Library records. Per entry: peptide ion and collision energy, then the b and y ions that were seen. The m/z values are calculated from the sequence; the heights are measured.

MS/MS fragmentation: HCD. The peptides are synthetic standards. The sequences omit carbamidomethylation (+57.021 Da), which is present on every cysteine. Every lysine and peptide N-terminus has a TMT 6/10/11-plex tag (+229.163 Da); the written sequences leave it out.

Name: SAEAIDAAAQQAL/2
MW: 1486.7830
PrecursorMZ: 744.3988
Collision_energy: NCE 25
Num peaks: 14
132.102 11 y1
203.139 5 y2
331.198 33 y3
459.256 11 y4
517.282 7 b3
530.293 5 y5
588.319 23 b4
701.403 37 b5
816.430 40 b6
887.467 47 b7
958.504 100 b8
1029.541 93 b9
1100.558 4 y11
1157.600 42 b10

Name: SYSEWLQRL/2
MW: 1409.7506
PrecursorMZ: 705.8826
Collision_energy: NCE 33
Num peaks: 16
132.102 3 y1
288.203 15 y2
317.202 42 b1
416.262 12 y3
480.266 18 b2
529.346 8 y4
567.298 16 b3
640.335 85 b8 2+
696.340 100 b4
715.425 53 y5
844.468 6 y6
882.419 53 b5
931.500 14 y7
995.504 36 b6
1094.563 15 y8
1123.562 13 b7

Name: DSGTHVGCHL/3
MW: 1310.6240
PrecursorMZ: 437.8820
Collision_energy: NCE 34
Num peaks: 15
132.102 33 y1
269.161 49 y2
345.197 60 b1
361.674 10 y6 2+
364.182 86 b5 2+
413.716 12 b6 2+
432.229 8 b2
442.227 11 b7 2+
486.213 36 y4
489.251 26 b3
522.242 22 b8 2+
585.281 33 y5
590.298 100 b4
590.772 10 b9 2+
727.357 21 b5

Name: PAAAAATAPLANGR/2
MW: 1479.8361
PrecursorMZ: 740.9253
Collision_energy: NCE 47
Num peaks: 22
175.119 44 y1
232.140 100 y2
327.223 6 b1
346.183 6 y3
398.260 69 b2
417.220 9 y4
469.297 60 b3
471.262 3 y10 2+
530.305 2 y5
540.334 63 b4
611.371 51 b5
627.357 15 y6
682.409 33 b6
698.394 5 y7
783.456 16 b7
799.442 3 y8
854.493 6 b8
870.479 3 y9
941.516 2 y10
1012.553 3 y11
1083.591 2 y12
1154.628 2 y13